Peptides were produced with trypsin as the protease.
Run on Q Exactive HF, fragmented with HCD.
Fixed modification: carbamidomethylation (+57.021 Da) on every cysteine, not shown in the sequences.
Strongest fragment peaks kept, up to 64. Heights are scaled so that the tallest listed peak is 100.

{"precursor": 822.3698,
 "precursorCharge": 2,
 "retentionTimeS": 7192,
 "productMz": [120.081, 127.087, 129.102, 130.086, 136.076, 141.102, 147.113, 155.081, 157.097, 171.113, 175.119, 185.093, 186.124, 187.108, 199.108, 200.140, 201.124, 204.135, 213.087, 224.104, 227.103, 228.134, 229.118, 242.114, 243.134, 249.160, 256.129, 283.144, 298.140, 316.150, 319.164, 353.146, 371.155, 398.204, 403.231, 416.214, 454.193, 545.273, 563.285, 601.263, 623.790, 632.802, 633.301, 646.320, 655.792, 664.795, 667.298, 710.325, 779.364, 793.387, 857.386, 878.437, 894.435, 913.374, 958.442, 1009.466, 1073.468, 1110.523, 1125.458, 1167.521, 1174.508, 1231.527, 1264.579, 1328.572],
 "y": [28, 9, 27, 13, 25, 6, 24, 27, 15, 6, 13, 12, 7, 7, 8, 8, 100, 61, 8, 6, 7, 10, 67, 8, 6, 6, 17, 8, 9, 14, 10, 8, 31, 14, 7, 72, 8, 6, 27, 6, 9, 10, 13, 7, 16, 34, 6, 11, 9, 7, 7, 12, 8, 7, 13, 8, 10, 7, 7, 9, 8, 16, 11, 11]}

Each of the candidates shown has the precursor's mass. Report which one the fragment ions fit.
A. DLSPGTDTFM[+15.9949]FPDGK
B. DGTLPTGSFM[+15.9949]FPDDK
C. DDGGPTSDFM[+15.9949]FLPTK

Answer: A
For the b and y ions, the match counts are 15 for A, 1 for B and 1 for C.

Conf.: 99%
Assignments: imm. F 120.08, internal-PG-CO 127.09, y1-H2O+ 129.10, y1-NH3+ 130.09, y1+ 147.11, internal-PG 155.08, internal-SP-CO 157.10, internal-SP 185.09, y2-H2O+ 186.12, y2-NH3+ 187.11, a2+ 201.12, y2+ 204.14, internal-PD 213.09, internal-SPG-H2O 224.10, b2+ 229.12, internal-SPG 242.11, internal-PGT 256.13, b3-H2O+ 298.14, b3+ 316.15, y3+ 319.16, internal-PGTD 371.16, y4-H2O+ 398.20, y4+ 416.21, y5-H2O+ 545.27, y5+ 563.29, y6-CH4SO+ 646.32, y12-H2O++ 655.79, y12++ 664.80, y6+ 710.33, y7-CH4SO+ 793.39, y7+ 857.39, y8-CH4SO+ 894.44, y8+ 958.44, y9-CH4SO+ 1009.47, y9+ 1073.47, y10+ 1174.51, y11+ 1231.53, y12-CH4SO+ 1264.58, y12+ 1328.57